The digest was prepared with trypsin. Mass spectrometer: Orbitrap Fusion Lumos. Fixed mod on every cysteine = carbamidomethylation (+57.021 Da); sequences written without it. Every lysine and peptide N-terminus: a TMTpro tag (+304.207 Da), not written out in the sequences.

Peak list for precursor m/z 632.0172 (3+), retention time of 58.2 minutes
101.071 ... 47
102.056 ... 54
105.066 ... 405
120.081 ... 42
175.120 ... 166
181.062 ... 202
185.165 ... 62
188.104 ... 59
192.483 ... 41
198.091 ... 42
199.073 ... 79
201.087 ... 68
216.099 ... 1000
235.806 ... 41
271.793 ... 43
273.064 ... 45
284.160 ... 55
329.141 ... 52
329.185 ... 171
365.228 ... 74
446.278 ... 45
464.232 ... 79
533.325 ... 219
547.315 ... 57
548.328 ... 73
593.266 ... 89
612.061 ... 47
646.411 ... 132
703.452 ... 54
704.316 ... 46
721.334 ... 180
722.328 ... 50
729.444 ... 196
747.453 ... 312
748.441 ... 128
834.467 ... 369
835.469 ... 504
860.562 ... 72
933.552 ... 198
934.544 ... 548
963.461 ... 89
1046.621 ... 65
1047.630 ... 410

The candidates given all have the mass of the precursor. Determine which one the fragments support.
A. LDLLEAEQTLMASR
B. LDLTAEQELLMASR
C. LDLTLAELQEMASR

The answer is C, LDLTLAELQEMASR.

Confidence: 99%
Labelled peaks: Q immonium at 101.071 | E immonium at 102.056 | y1 at 175.120 | y4 at 464.232 | b2 at 533.325 | y5 at 593.266 | b3 at 646.411 | y6-NH3 at 704.316 | y6 at 721.334 | b4-H2O at 729.444 | b4 at 747.453 | y8 at 963.461